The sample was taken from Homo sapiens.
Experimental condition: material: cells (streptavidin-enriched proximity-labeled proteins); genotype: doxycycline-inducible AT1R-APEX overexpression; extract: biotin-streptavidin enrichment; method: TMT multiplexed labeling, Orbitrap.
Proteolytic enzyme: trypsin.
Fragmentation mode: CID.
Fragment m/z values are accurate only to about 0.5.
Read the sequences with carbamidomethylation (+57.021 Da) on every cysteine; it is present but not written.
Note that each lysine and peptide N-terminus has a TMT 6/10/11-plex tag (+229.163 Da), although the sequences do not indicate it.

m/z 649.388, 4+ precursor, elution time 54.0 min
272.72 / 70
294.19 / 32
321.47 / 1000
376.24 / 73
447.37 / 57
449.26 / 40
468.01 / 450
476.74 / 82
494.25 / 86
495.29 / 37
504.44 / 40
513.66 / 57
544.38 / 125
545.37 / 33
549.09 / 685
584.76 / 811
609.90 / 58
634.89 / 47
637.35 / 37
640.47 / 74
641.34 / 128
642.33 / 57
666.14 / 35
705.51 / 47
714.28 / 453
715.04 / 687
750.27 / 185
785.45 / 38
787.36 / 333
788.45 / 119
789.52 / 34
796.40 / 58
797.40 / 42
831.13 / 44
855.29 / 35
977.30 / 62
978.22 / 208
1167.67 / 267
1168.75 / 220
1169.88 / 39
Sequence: TVAPVVTQAAPPTPTPPVPPAK
Certainty: fairly confident
Other contenders: none found
Modifications: only the fixed ones; Elemental formula: C115[13C]8H202N26[15N]2O32; Bond coverage: 10 of 21; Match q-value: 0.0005; Measured neutral mass: 2593.523 Da
Peak labels:
y3++ 272.72
y4++ 321.47
y1+ 376.24
y2+ 447.37
y7++ 468.01
y3+ 544.38
y3+ isotope 545.37
b9++ 549.09
y4+ 641.34
y4+ isotope 642.33
y11++ 666.14
y12-H2O++ 705.51
y12++ 714.28
y13++ 750.27
y14++ 785.45
b6+ 796.40
b15++ 831.13
b10+ 1167.67
b10+ isotope 1168.75